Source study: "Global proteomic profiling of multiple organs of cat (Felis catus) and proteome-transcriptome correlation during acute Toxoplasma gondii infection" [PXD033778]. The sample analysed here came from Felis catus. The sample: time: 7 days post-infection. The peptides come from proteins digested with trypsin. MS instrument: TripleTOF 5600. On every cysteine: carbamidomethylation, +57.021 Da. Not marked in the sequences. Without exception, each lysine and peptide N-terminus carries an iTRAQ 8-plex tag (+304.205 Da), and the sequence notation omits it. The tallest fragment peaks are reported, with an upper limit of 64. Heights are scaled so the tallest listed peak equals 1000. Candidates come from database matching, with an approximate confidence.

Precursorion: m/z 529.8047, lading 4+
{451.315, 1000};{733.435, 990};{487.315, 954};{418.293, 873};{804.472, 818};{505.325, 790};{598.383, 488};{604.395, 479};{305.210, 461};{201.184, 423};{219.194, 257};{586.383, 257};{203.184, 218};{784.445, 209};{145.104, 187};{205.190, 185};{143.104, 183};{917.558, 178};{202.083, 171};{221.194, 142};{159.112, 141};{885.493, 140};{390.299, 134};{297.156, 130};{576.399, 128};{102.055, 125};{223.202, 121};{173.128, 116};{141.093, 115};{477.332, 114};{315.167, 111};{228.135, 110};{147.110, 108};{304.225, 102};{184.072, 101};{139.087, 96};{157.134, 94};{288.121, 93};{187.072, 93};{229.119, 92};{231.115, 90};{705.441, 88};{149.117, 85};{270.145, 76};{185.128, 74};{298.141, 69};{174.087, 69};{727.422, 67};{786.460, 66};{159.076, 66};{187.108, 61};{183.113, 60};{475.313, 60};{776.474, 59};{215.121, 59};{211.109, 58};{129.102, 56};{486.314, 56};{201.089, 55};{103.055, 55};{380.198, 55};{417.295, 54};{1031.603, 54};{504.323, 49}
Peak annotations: 451.315 y1+ +K, 598.383 y2+ +F, 727.422 y3+ +E, 784.445 y4+ +G, 885.493 y5+ +T, 418.293 b1+ +L, 505.325 b2+ +S, 604.395 b3+ +V, 733.435 b4+ +E, 804.472 b5+ +A, 917.558 b6+ +L, 1031.603 b7+ +N, 487.315 b2-H2O+, 586.383 b3-H2O+, 786.460 b5-H2O+, 390.299 a1+, 477.332 a2+, 576.399 a3+, 705.441 a4+, 776.474 a5+, 157.134 int. AL-CO, 159.076 int. TG, 159.112 int. SV-CO, 185.128 int. AL, 187.072 int. GE, 187.108 int. SV, 211.109 int. VE-H2O, 228.135 int. LN, 229.119 int. VE, 297.156 int. LNS-H2O, 315.167 int. LNS, 102.055 imm E, 305.210 whole tag
ID: LSVEALNSLTGEFK
Confidence in the match: 0.99
Lower-ranked matches: none found
Chemical formula: C81[13C]14H158N22[15N]2O29 | Precursor mass error: -6.6 ppm | Share of listed intensity explained: 73% | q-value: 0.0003 | Species: Felis catus | Precursor neutral mass: 2115.190 Da | Order not shown by the fragments: S8-L9